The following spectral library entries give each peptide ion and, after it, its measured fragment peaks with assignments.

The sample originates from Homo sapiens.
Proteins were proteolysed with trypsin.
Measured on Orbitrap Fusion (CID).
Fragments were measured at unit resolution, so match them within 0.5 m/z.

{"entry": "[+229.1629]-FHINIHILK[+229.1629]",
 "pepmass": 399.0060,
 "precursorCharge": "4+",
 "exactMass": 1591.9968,
 "peak_mz": [193.1, 199.2, 227.2, 230.2, 243.8, 245.3, 248.2, 251.5, 253.2, 257.7, 299.2, 300.3, 301.8, 314.3, 321.9, 323.2, 324.3, 331.4, 336.5, 338.8, 353.1, 354.6, 359.6, 360.8, 363.0, 364.1, 367.3, 368.9, 370.3, 371.3, 374.9, 375.7, 376.6, 381.1, 382.4, 383.8, 384.7, 390.1, 412.6, 413.8, 426.7, 427.8, 430.3, 431.4, 473.9, 475.1, 479.0, 481.6, 482.4, 484.0, 488.2, 489.3, 490.4, 495.6, 496.5, 514.2, 515.3, 538.9, 540.4, 549.3, 550.2, 553.0, 602.4, 854.4],
 "int": [88, 79, 33, 51, 95, 44, 189, 22, 23, 83, 78, 43, 52, 25, 55, 22, 21, 134, 93, 30, 68, 30, 76, 90, 23, 23, 24, 107, 64, 81, 27, 63, 649, 173, 41, 26, 39, 232, 28, 31, 28, 112, 77, 23, 40, 23, 57, 22, 389, 216, 45, 514, 74, 55, 1000, 127, 30, 41, 143, 28, 54, 293, 43, 43],
 "label": ["", "", "", "", "", "", "", "", "", "b2++", "", "", "", "", "", "", "", "b6+++", "", "", "", "", "", "y7+++", "", "", "", "b7+++", "y4++", "b4++", "", "", "y1", "", "", "", "", "", "", "", "", "b5++", "", "", "", "", "", "", "", "y6++", "", "y2", "y2 isotope", "", "b6++", "b2", "b2 isotope", "", "y7++", "", "", "b7++", "y3", "b5"]}
Estimated probability: 99%

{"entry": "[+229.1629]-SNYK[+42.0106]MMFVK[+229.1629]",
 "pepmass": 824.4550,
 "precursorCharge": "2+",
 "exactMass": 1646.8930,
 "peak_mz": [376.2, 377.2, 431.4, 475.2, 476.2, 566.4, 594.3, 611.2, 622.3, 623.4, 736.6, 737.7, 747.7, 753.3, 754.5, 762.9, 764.4, 765.4, 771.4, 784.7, 788.1, 789.4, 790.8, 792.7, 793.5, 800.8, 802.0, 803.7, 804.7, 806.1, 806.9, 807.7, 808.7, 809.7, 812.0, 813.0, 814.1, 816.1, 867.1, 874.8, 884.5, 885.5, 895.4, 896.5, 911.6, 921.0, 1006.1, 1026.5, 1027.5, 1054.6, 1055.7, 1173.7, 1174.6, 1175.4, 1218.8, 1272.7, 1273.6, 1332.8, 1419.8, 1490.9, 1491.9, 1492.9, 1493.9, 1494.9],
 "int": [735, 189, 195, 332, 157, 145, 195, 184, 427, 254, 170, 119, 126, 392, 362, 261, 447, 408, 121, 189, 216, 123, 112, 319, 125, 150, 128, 267, 291, 129, 298, 294, 171, 374, 186, 245, 176, 1000, 122, 143, 367, 436, 365, 432, 133, 129, 120, 220, 265, 194, 363, 240, 294, 112, 208, 218, 592, 172, 244, 395, 436, 307, 416, 333],
 "label": ["y1", "", "", "y2", "", "", "b3", "", "y3", "", "", "", "", "y4", "", "", "b4", "", "", "", "", "", "", "", "", "", "", "", "", "", "", "", "", "", "", "", "", "", "", "", "y5", "", "b5", "", "", "", "", "b6", "", "y6", "", "", "", "", "", "b8", "", "", "", "", "", "", "", ""]}
Estimated probability: 99%

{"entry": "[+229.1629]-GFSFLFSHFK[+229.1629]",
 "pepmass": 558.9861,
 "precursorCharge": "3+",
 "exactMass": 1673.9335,
 "peak_mz": [225.2, 230.2, 248.2, 322.3, 330.9, 374.1, 374.9, 376.2, 377.2, 391.2, 434.2, 440.3, 447.6, 448.5, 464.7, 472.1, 476.7, 497.1, 505.3, 512.3, 513.4, 515.2, 523.3, 524.3, 532.7, 538.4, 539.2, 541.3, 543.0, 544.3, 545.1, 546.7, 547.5, 548.5, 549.4, 551.1, 553.3, 567.9, 577.1, 606.3, 636.4, 642.2, 643.4, 650.2, 651.1, 660.2, 661.4, 668.4, 671.8, 678.4, 709.4, 747.3, 748.3, 759.6, 761.4, 781.4, 782.4, 894.5, 928.5, 929.6, 997.5, 1015.5, 1016.6, 1017.5],
 "int": [44, 97, 127, 47, 360, 142, 86, 485, 103, 39, 63, 62, 103, 78, 48, 44, 44, 39, 45, 38, 39, 48, 1000, 230, 53, 70, 52, 278, 335, 68, 87, 102, 147, 76, 63, 409, 397, 153, 251, 50, 83, 40, 79, 119, 129, 243, 93, 265, 69, 205, 147, 164, 68, 389, 58, 351, 160, 47, 200, 109, 75, 185, 126, 43],
 "label": ["", "", "", "", "y3++", "y4++", "", "y1", "y1 isotope", "b5++", "b2", "", "y5++", "", "b6++", "", "", "", "y2-H2O", "", "", "", "y2", "y2 isotope", "", "", "", "", "", "", "", "", "", "", "", "", "precursor-H2O+++", "b8-H2O++", "", "", "", "", "y3-NH3", "b9++ or b4-H2O", "", "y3", "y3 isotope", "b4", "", "", "", "y4", "y4 isotope", "", "", "b5", "b5 isotope", "y5", "b6", "b6 isotope", "b7-H2O", "b7", "b7 isotope", ""]}
Estimated probability: 99%

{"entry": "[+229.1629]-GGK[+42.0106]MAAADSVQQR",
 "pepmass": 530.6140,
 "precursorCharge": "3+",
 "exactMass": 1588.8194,
 "peak_mz": [175.2, 230.2, 248.4, 300.2, 301.2, 303.2, 314.2, 323.3, 324.3, 345.2, 358.8, 376.3, 392.9, 393.6, 394.2, 402.3, 422.8, 429.9, 431.2, 432.3, 437.1, 438.1, 455.2, 463.9, 472.0, 473.3, 485.0, 486.0, 487.3, 497.4, 500.1, 501.2, 508.6, 509.4, 512.3, 513.3, 514.2, 515.5, 516.4, 517.8, 518.9, 521.7, 524.5, 563.6, 571.4, 580.3, 599.3, 617.3, 618.8, 644.0, 645.2, 646.3, 708.4, 714.2, 715.1, 716.7, 732.3, 733.4, 785.4, 786.4, 787.4, 803.6, 858.3, 874.5],
 "int": [43, 57, 113, 98, 107, 155, 109, 153, 53, 225, 661, 74, 47, 47, 1000, 116, 42, 616, 355, 58, 55, 50, 82, 43, 41, 121, 44, 74, 187, 62, 52, 97, 53, 197, 323, 79, 161, 67, 59, 110, 339, 402, 82, 77, 601, 169, 103, 157, 43, 56, 186, 54, 108, 56, 45, 542, 363, 44, 117, 46, 117, 245, 71, 86],
 "label": ["y1", "", "", "", "", "y2", "", "b4++", "", "", "b5++", "", "", "", "b6++", "y7++", "", "b7++", "y3", "y3 isotope", "", "", "", "", "", "y9++", "", "", "b8++", "", "", "", "", "", "y4-H2O", "y4-H2O isotope", "b3", "", "", "", "", "", "", "", "b10-H2O++", "b10++", "y5-H2O", "y5", "", "", "b4", "b4 isotope", "b12++", "", "", "", "y6", "y6 isotope", "", "", "b6", "", "b7", "y8"]}
Estimated probability: 99%

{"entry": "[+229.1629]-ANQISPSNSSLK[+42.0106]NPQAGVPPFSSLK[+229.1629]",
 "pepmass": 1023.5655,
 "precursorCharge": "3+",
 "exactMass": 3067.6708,
 "peak_mz": [376.4, 502.8, 541.4, 656.3, 714.3, 729.1, 743.4, 784.3, 797.7, 908.2, 909.2, 911.7, 920.6, 924.1, 927.3, 933.2, 942.5, 943.8, 946.4, 951.7, 955.2, 957.4, 966.0, 967.0, 969.5, 971.1, 974.7, 975.6, 977.5, 979.1, 982.5, 983.9, 986.4, 988.2, 988.9, 990.2, 991.1, 991.9, 994.1, 996.4, 999.0, 1000.5, 1002.2, 1003.1, 1004.8, 1007.8, 1008.9, 1010.1, 1041.6, 1098.4, 1116.8, 1138.8, 1161.0, 1172.6, 1184.0, 1264.5, 1265.2, 1317.7, 1328.8, 1347.0, 1457.0, 1498.9, 1612.9, 1613.9],
 "int": [55, 168, 64, 76, 46, 180, 94, 44, 33, 82, 50, 62, 48, 34, 43, 40, 49, 59, 47, 42, 327, 38, 33, 38, 40, 51, 54, 50, 40, 54, 35, 301, 41, 190, 95, 34, 87, 65, 38, 68, 76, 41, 146, 41, 1000, 59, 56, 42, 34, 35, 39, 68, 97, 44, 82, 79, 41, 33, 42, 41, 47, 63, 126, 42],
 "label": ["y1", "y7++", "", "b4", "", "y12++", "b5", "", "", "", "", "", "", "", "", "", "", "", "", "", "b16++", "", "", "", "", "y16++", "", "", "", "", "", "b17++", "", "", "", "", "", "", "", "", "", "", "", "", "y7", "", "", "", "b8", "", "", "", "y9", "", "", "", "", "", "b11", "", "y12", "b12", "b13", "b13 isotope"]}
Estimated probability: 99%